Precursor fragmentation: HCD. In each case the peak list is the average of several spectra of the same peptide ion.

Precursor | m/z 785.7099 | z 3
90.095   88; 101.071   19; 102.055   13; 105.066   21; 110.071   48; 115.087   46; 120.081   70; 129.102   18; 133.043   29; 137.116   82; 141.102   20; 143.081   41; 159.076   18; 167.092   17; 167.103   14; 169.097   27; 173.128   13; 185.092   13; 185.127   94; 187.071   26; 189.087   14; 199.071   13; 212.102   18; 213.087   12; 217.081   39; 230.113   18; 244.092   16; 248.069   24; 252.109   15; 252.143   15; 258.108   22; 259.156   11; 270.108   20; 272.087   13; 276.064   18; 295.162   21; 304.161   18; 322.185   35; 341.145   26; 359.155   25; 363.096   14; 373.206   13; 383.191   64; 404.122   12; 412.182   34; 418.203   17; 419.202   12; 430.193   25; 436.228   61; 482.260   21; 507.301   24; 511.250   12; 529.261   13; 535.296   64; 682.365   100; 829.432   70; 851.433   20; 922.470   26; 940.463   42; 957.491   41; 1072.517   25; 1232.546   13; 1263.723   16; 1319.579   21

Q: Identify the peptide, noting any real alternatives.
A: AASEAVK(+8)DAALSC(cm)DQFFVNHR(+10)
Confidence: almost certain, 99%

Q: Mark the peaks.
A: y1 (185.127), y2 (322.185), y3 (436.228), y4 (535.296), y5 (682.365), y6 (829.432), y7 (957.491), y8 (1072.517), b2 (143.081), b3 (230.113), b4 (359.155), b5 (430.193), b6 (529.261), b9 (851.433), b10 (922.470), y3-17 (419.202), y7-17 (940.463), b3-18 (212.102), b4-18 (341.145), b5-18 (412.182), b6-18 (511.250), a2 (115.087), int AS (159.076), int DA (187.071), int SE-28 (189.087), int SE-18 (199.071), int SE (217.081), int DQ (244.092), int NH (252.109), int K(+8)D (252.143), int DAA (258.108), immonium Q (101.071), immonium E (102.055), immonium H (110.071), immonium F (120.081)